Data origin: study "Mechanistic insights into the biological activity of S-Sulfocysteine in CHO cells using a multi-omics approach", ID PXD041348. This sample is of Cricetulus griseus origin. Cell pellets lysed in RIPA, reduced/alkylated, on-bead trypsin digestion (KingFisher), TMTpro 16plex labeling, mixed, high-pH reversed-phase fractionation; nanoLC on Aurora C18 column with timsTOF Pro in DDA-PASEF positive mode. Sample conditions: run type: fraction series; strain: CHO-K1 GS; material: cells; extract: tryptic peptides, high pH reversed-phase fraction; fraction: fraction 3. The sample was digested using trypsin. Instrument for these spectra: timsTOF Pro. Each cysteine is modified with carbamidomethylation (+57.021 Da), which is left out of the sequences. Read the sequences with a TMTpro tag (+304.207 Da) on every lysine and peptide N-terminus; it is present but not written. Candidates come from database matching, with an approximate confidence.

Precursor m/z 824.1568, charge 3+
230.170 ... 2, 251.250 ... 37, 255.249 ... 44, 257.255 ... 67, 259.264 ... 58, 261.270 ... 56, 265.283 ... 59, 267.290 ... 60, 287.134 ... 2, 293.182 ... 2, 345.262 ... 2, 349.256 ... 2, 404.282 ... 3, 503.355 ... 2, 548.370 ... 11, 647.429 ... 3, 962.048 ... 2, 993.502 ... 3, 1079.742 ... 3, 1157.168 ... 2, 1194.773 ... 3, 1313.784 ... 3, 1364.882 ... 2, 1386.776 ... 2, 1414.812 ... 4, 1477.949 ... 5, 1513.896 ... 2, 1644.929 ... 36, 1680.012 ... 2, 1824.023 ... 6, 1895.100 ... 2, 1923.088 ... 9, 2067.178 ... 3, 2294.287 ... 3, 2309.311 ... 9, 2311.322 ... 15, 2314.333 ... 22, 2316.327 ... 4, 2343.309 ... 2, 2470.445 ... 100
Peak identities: b1+ 404.282 | b2+ 503.355 | y2+ 548.370 | b12++ 962.048 | b6+ 993.502 | y4+ 1079.742 | y5+ 1194.773 | y7+ 1364.882 | y8+ 1477.949 | y10+ 1680.012 | b11+ 1824.023 | a12+ 1895.100 | b12+ 1923.088 | y13+ 2067.178 | precursor+ 2470.445
Putative peptide: VVQCSDLGLDKVPK
Est. probability: 0.90
PTMs: only the fixed ones | Molecular formula: C91[13C]21H191N21[15N]6O31S | Calculated mass: 2469.4447 Da | Mass error: +1.6 ppm | Intensity explained: 24% | Bonds covered: 9 of 13